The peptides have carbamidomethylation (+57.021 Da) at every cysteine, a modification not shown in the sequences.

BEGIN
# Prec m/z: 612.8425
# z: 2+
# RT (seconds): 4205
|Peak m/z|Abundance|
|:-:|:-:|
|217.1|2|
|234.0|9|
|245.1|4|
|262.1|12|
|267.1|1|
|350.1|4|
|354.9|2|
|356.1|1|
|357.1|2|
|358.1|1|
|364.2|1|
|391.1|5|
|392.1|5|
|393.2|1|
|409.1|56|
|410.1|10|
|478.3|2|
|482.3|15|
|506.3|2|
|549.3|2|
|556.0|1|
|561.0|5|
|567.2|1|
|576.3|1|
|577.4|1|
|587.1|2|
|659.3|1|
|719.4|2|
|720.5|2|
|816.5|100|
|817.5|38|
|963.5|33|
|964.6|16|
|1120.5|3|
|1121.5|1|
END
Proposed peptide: NFFPGLALFAK
Estimated probability: 0.99
PTMs: none
Formula: C62H89N13O13
Calculated monoisotopic mass: 1223.6703 Da
Mass error: +0.1 ppm
Bonds covered: 3 of 10
Source protein: Letm1 RBD domain-containing protein (TCDM_04206, V5DIA8)
Residues whose order the peaks leave open: N1-F2, P4-A7, L8-K11
Peak assignments: 478.3 y4, 816.5 y8, 963.5 y9, 482.3 y9^2+, 262.1 b2, 409.1 b3, 245.1 b2-NH3, 391.1 b3-H2O, 234.0 a2, 410.1 b3 M+1, 817.5 y8 M+1, 964.6 y9 M+1

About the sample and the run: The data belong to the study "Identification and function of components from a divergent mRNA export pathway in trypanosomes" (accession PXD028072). The sample material stems from Trypanosoma cruzi Dm28c. Experimental condition: strain: Dm28c; genotype: wild type. Peptides were produced with trypsin as the protease. MS instrument: LTQ Orbitrap XL ETD. Expect fragment mass errors of up to 0.5 m/z.